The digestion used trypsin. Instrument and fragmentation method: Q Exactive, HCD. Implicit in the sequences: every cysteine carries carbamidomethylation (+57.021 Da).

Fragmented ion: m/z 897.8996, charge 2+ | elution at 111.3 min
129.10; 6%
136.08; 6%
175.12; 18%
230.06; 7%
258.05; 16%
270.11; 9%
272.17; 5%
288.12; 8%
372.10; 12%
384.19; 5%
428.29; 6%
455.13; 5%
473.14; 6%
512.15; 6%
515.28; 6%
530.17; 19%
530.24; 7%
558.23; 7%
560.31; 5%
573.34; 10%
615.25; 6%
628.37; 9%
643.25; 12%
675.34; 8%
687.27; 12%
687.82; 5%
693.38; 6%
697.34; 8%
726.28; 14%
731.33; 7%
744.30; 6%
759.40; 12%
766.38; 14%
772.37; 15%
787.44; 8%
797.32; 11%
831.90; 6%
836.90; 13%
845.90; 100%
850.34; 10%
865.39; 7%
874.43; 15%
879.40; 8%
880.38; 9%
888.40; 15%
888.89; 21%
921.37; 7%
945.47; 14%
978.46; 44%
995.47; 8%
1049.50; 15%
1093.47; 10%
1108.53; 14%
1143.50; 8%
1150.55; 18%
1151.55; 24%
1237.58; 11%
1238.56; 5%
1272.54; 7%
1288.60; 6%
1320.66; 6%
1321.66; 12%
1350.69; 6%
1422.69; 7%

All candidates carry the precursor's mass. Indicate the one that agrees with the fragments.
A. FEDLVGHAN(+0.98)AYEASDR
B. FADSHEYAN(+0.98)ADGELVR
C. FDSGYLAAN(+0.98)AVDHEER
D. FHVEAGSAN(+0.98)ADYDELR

Choice B (FADSHEYAN(+0.98)ADGELVR).

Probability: 0.99
Fragment annotation: imm(Y) at 136.08, y1 at 175.12, a5 at 530.24, b5 at 558.23, y5 at 573.34, b6 at 687.27, y12++ at 687.82, y13++ at 731.33, y7 at 759.40, b7 at 850.34, y8 at 874.43, prec-H2O++ at 888.89, b8 at 921.37, y9 at 945.47, y10 at 1108.53, y11 at 1237.58